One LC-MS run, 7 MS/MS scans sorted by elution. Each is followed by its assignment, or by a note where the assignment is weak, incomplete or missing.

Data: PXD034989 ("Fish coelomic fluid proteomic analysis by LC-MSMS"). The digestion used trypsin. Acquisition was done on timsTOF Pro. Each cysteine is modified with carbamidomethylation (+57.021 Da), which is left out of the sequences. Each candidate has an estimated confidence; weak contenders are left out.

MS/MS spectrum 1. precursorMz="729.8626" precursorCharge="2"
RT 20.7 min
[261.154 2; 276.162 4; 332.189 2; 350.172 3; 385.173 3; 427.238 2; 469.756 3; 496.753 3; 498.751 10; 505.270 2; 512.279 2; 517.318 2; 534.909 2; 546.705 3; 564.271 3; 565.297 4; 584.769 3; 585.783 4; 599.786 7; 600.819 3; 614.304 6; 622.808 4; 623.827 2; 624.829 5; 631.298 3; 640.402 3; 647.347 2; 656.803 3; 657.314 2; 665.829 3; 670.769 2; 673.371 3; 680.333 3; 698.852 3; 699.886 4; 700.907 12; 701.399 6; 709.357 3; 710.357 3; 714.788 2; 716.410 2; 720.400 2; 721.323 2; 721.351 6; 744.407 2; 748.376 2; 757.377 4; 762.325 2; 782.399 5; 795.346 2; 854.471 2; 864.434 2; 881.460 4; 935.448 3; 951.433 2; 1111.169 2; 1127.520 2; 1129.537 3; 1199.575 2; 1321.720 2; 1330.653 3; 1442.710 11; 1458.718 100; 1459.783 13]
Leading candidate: VDYLRPHDMANK
Chance of being right: 99%
Bond coverage: 9 of 11
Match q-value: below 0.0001
Measured neutral mass: 1457.711 Da
Fragment assignments: 261.154 (y2) | 332.189 (y3) | 622.808 (y10(2+)) | 680.333 (y11(2+)) | 647.347 (b5) | 744.407 (b6) | 881.460 (b7) | 498.751 (b8(2+)) | 1127.520 (b9) | 564.271 (b9(2+)) | 599.786 (b10(2+)) | 656.803 (b11(2+)) | 795.346 (y7-17) | 951.433 (y8-17) | 614.304 (y10-17(2+)) | 864.434 (b7-17) | 350.172 (a3) | 716.410 (a6) | 721.351 (prec-17(2+)) | 1458.718 (prec)

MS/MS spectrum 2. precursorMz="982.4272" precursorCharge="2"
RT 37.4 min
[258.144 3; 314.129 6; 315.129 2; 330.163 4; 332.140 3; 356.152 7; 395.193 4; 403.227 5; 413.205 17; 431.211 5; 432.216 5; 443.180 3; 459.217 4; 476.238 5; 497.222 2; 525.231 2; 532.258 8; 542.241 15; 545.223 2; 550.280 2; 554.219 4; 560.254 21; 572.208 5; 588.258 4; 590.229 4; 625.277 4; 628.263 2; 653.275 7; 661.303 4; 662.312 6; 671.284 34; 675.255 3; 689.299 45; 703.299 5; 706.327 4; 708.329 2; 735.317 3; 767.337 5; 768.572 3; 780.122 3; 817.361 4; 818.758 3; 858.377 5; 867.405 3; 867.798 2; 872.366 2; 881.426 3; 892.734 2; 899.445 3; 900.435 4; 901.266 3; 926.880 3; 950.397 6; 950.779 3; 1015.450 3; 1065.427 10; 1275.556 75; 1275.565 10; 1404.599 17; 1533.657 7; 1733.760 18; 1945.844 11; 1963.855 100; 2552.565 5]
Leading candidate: TETVEEPIDEDTEAEEK
Chance of being right: 99%
Bond coverage: 9 of 16
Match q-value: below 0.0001
Measured neutral mass: 1962.840 Da
Fragment assignments: 476.238 (y4) | 706.327 (y6) | 950.397 (y8) | 1065.427 (y9) | 1275.556 (y11) | 1404.599 (y12) | 1533.657 (y13) | 767.337 (y13(2+)) | 1733.760 (y15) | 332.140 (b3) | 431.211 (b4) | 560.254 (b5) | 689.299 (b6) | 899.445 (b8) | 258.144 (y2-18) | 459.217 (y4-17) | 588.258 (y5-17) | 858.377 (y15-18(2+)) | 314.129 (b3-18) | 413.205 (b4-18) | 542.241 (b5-18) | 671.284 (b6-18) | 881.426 (b8-18) | 532.258 (a5) | 661.303 (a6) | 1963.855 (prec)

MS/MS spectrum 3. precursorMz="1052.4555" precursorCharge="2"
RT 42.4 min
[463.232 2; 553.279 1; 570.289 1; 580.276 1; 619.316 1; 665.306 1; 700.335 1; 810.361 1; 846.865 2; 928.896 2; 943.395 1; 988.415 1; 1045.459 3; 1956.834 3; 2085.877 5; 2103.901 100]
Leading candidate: FTYSVTEDGCTSHTGAWGK
Chance of being right: 60%
Competing matches: something unlisted, 40%
Measured neutral mass: 2102.896 Da
Fragment assignments: 619.316 (y6) | 846.865 (y16(2+)) | 1956.834 (y18) | 943.395 (b8) | 580.276 (b5-18) | 810.361 (b7-18) | 2103.901 (prec)

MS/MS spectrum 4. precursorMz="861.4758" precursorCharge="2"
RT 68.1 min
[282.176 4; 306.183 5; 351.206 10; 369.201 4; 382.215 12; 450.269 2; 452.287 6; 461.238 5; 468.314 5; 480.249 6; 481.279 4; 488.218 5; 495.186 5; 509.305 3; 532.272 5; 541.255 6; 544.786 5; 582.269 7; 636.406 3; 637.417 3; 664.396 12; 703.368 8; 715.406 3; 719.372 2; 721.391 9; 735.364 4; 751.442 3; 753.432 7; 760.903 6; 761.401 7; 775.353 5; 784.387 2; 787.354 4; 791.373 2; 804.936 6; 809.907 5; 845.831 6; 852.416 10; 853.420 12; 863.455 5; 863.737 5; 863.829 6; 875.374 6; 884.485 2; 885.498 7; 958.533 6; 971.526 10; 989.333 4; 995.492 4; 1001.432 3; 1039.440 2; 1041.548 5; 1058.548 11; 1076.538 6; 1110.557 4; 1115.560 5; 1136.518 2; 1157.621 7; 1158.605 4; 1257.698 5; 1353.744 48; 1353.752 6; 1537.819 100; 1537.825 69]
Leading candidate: IAPSPVVSSGYQLYIK
Chance of being right: 99%
Bond coverage: 9 of 15
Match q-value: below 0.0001
Measured neutral mass: 1720.937 Da
Fragment assignments: 884.485 (y7) | 971.526 (y8) | 1157.621 (y10) | 1353.744 (y12) | 1537.825 (y14) | 804.936 (y15(2+)) | 282.176 (b3) | 664.396 (b7) | 751.442 (b8) | 1058.548 (b11) | 760.903 (y14-17(2+)) | 351.206 (b4-18) | 636.406 (a7) | 761.401 (y14-17(2+) isotope)

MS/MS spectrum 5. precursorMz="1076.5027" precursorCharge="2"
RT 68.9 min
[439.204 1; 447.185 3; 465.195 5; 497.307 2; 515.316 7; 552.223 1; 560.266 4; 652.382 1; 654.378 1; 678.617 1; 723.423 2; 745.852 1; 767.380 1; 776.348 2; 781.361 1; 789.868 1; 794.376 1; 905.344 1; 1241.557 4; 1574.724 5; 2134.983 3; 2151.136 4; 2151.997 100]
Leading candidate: DTFTISFVCDQDAHPGTLK
Chance of being right: 90%
Bond coverage: 6 of 18
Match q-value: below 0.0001
Measured neutral mass: 2150.991 Da
Fragment assignments: 515.316 (y5) | 652.382 (y6) | 723.423 (y7) | 1241.557 (y11) | 1574.724 (y14) | 465.195 (b4) | 497.307 (y5-18) | 447.185 (b4-18) | 560.266 (b5-18) | 794.376 (b7-18) | 2151.997 (prec)

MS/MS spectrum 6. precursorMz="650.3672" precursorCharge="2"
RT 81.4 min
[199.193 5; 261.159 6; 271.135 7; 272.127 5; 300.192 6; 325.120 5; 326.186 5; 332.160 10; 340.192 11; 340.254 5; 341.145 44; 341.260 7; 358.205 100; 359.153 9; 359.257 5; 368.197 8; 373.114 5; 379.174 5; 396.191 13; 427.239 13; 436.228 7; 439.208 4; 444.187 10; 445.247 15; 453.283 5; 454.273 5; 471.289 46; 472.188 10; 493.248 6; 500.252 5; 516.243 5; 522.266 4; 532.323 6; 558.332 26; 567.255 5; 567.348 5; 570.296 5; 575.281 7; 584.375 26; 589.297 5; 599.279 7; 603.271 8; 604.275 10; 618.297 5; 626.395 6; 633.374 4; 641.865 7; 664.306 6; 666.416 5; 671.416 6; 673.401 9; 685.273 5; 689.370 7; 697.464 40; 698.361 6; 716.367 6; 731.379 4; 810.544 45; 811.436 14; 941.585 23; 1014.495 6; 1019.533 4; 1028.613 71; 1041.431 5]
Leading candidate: DGVSMLILLPNK
Chance of being right: 99%
Bond coverage: 8 of 11
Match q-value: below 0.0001
Measured neutral mass: 1298.720 Da
Fragment assignments: 261.159 (y2) | 358.205 (y3) | 471.289 (y4) | 584.375 (y5) | 697.464 (y6) | 810.544 (y7) | 941.585 (y8) | 1028.613 (y9) | 272.127 (b3) | 359.153 (b4) | 603.271 (b6) | 716.367 (b7) | 453.283 (y4-18) | 454.273 (y4-17) | 567.348 (y5-17) | 341.145 (b4-18) | 472.188 (b5-18) | 698.361 (b7-18) | 811.436 (b8-18) | 575.281 (a6) | 641.865 (prec-17(2+)) | 445.247 (internal SMLI)

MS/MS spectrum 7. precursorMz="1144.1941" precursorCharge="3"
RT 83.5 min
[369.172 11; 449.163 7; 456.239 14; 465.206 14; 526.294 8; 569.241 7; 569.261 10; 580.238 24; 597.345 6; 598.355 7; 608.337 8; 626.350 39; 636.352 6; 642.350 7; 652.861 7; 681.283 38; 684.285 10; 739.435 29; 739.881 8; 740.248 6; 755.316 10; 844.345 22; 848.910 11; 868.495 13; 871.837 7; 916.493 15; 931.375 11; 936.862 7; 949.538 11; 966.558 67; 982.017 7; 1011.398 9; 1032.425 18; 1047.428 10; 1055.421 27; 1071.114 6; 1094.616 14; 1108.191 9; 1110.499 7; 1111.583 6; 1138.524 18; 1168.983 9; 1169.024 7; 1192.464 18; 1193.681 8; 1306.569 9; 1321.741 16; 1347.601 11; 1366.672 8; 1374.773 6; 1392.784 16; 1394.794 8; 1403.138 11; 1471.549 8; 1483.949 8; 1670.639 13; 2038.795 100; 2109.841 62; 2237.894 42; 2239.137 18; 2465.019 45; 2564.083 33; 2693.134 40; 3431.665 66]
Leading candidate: GLIGDGLIQVQVQAPAEAAEDYCTSYTDCSAK
Chance of being right: 99%
Bond coverage: 17 of 31
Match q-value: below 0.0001
Measured neutral mass: 3429.560 Da
Fragment assignments: 465.206 (y4) | 580.238 (y5) | 681.283 (y6) | 844.345 (y7) | 931.375 (y8) | 1032.425 (y9) | 1192.464 (y10) | 1670.639 (y14) | 2038.795 (y18) | 2109.841 (y19) | 1055.421 (y19(2+)) | 2237.894 (y20) | 1168.983 (y21(2+)) | 2465.019 (y22) | 2564.083 (y23) | 1403.138 (y25(2+)) | 456.239 (b5) | 626.350 (b7) | 739.435 (b8) | 966.558 (b10) | 1094.616 (b11) | 1193.681 (b12) | 1321.741 (b13) | 1392.784 (b14) | 2239.137 (b22) | 1011.398 (y18-17(2+)) | 608.337 (b7-18) | 949.538 (b10-17) | 1374.773 (b14-18) | 598.355 (a7) | 1138.524 (prec-17(3+))